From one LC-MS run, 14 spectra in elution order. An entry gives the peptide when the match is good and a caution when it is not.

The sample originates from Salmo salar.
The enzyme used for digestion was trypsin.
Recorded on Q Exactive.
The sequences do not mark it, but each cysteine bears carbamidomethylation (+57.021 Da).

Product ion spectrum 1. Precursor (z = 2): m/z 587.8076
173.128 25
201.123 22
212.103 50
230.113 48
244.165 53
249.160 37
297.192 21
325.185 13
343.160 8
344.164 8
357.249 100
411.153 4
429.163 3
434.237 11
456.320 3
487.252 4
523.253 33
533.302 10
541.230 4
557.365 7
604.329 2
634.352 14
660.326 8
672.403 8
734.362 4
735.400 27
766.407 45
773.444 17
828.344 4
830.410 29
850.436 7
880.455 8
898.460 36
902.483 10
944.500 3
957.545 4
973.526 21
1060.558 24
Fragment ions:
249.160,a2
898.460,y8
523.253,b4-H2O
735.400,y7
634.352,y6
434.237,y4
533.302,y5
880.455,y8-H2O
Candidate: LYYTTVTASR, very likely, 95%
Precursor mass error: -2.0 ppm | Source protein: SH3 domain-binding glutamic acid-rich-like protein 3 (SH3L3, B5X4J6)

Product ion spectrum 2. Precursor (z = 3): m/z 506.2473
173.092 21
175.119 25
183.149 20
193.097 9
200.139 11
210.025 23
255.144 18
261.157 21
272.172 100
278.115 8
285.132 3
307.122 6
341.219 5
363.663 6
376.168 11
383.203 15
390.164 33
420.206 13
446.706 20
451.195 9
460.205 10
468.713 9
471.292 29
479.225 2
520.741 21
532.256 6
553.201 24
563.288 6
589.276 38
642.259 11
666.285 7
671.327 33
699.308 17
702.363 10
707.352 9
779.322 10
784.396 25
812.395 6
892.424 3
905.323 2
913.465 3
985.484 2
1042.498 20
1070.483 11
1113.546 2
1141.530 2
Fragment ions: no assignments
Candidate: unassigned

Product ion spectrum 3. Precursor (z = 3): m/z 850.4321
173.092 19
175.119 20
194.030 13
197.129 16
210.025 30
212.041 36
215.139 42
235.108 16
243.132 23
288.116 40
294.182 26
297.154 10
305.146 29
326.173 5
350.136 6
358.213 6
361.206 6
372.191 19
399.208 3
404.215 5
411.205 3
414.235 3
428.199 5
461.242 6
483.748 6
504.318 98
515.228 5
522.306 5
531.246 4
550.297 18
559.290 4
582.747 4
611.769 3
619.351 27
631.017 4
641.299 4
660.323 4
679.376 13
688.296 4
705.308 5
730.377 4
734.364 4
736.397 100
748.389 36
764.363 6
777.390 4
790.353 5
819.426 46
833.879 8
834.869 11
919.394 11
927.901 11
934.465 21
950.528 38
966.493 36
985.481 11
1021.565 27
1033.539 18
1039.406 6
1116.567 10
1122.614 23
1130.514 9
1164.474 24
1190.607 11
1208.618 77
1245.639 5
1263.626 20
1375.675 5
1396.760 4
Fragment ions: no assignments
Candidate: no reliable match

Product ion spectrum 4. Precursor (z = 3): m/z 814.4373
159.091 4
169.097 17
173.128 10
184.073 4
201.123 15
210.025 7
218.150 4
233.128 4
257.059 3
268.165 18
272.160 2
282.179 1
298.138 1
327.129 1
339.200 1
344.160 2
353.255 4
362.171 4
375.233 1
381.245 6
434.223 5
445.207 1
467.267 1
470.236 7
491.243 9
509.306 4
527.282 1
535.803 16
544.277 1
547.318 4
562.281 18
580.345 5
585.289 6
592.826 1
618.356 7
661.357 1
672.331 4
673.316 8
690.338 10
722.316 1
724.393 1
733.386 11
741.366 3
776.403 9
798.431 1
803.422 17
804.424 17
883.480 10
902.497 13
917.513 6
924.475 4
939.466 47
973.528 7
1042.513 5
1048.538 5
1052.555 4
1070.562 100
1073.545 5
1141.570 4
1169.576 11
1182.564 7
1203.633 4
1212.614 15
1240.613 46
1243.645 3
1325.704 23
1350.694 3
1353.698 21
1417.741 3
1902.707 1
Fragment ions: no assignments
Candidate: none found

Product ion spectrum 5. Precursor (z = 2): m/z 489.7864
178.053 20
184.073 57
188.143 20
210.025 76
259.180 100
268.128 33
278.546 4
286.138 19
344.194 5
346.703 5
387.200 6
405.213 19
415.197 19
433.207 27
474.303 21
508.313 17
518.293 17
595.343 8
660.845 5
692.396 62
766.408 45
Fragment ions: no assignments
Candidate: unassigned

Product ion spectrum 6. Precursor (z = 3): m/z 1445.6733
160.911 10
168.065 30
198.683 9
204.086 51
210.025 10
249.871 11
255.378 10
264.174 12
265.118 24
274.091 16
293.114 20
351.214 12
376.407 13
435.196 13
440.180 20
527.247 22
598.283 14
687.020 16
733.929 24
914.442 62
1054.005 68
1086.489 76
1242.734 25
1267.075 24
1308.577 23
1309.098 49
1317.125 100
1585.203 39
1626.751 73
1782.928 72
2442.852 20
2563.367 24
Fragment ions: no assignments
Candidate: unidentified

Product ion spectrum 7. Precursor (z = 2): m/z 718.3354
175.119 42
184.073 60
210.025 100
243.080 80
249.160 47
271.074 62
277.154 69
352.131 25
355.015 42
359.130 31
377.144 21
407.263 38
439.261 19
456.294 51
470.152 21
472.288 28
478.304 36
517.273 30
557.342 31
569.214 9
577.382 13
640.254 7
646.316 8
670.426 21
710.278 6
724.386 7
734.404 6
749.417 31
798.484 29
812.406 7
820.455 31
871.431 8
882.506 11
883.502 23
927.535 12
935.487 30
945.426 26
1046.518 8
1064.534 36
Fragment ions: no assignments
Candidate: none found

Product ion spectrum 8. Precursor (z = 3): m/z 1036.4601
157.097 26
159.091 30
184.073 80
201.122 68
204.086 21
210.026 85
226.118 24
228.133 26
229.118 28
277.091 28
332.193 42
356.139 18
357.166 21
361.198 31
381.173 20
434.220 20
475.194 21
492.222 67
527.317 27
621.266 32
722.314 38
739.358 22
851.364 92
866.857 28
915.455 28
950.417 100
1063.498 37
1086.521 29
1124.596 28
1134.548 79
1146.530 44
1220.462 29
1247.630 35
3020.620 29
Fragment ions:
950.417,y8
851.364,y7
1134.548,y10
201.122,y2-NH3
492.222,y4
332.193,y3
722.314,y6
1063.498,y9
1247.630,y11
621.266,y5
229.118,internal VE
475.194,y4-NH3
Candidate: ITSGYMM[Oxidation]MTGMYYNAELAIVETECNAK, long shot, 25%; alternatively ITSGYM[Oxidation]MMTGMYYNAELAIVETECNAK, long shot, 25%; alternatively ITSGYMMM[Oxidation]TGMYYNAELAIVETECNAK, long shot, 20%; alternatively ITSGYMMMTGM[Oxidation]YYNAELAIVETECNAK, long shot, 20%
Localization is not certain.
Source protein: Alpha-2-HS-glycoprotein 1 (ahsg1, A0A1S3KKE9)

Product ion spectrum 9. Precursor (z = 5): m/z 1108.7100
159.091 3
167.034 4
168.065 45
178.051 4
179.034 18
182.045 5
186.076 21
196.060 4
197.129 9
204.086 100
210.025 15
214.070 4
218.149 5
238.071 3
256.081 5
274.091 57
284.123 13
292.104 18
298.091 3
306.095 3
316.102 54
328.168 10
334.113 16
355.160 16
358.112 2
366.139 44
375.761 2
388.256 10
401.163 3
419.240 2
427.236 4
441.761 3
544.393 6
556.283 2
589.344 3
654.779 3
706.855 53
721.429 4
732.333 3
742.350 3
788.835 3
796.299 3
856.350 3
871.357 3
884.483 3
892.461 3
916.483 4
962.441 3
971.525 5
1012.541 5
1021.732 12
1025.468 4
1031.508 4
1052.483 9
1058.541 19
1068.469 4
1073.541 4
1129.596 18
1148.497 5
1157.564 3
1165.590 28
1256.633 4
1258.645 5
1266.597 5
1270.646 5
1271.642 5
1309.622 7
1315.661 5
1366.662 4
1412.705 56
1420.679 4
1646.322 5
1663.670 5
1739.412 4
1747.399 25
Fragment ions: no assignments
Candidate: none found

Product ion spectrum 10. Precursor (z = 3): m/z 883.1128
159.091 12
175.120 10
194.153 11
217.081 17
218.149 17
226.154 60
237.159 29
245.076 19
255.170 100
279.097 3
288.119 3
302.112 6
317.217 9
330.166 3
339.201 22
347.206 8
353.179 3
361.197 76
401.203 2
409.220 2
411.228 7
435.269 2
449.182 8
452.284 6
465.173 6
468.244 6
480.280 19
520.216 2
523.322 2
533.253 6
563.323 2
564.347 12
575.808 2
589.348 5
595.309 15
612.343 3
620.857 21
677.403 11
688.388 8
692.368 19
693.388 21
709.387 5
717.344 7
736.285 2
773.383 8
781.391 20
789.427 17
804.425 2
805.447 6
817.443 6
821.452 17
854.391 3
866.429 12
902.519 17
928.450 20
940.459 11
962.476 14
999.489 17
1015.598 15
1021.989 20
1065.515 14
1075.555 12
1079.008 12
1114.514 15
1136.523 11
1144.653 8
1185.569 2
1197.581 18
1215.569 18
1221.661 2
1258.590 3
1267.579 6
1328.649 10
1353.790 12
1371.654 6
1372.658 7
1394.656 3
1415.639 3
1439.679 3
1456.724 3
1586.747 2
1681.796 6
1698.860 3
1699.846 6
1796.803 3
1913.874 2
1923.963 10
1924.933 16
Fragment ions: no assignments
Candidate: no confident match

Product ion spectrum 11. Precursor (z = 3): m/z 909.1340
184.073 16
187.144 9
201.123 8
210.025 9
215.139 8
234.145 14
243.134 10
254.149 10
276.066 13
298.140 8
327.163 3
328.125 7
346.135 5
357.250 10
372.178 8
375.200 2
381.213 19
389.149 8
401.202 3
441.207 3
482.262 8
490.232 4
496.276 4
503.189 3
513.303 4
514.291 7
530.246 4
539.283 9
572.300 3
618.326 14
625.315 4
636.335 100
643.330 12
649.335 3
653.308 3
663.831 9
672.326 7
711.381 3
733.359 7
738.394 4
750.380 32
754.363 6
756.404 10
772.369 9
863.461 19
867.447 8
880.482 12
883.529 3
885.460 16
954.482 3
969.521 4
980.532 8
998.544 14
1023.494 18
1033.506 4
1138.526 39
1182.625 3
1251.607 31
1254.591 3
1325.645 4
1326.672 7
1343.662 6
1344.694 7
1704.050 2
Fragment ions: no assignments
Candidate: no peptide assigned

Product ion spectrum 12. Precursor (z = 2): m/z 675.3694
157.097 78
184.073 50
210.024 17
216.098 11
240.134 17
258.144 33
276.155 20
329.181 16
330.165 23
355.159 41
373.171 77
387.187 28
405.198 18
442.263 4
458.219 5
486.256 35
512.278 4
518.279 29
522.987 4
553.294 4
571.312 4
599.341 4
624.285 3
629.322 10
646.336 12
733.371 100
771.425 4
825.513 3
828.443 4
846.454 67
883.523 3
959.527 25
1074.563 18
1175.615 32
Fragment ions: no assignments
Candidate: not identified

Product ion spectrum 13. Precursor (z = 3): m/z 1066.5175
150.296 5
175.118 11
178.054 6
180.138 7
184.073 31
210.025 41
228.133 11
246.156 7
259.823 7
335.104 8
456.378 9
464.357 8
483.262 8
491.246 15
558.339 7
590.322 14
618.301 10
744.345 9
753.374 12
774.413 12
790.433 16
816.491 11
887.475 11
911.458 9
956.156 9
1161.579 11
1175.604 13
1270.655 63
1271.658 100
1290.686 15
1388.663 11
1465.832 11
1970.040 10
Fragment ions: no assignments
Candidate: not identified

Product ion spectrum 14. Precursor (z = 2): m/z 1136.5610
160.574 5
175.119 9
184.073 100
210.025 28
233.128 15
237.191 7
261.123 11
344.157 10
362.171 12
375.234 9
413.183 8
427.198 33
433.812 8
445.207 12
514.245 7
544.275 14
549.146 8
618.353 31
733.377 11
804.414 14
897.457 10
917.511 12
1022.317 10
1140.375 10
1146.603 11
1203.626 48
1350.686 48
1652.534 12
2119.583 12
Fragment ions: no assignments
Candidate: unidentified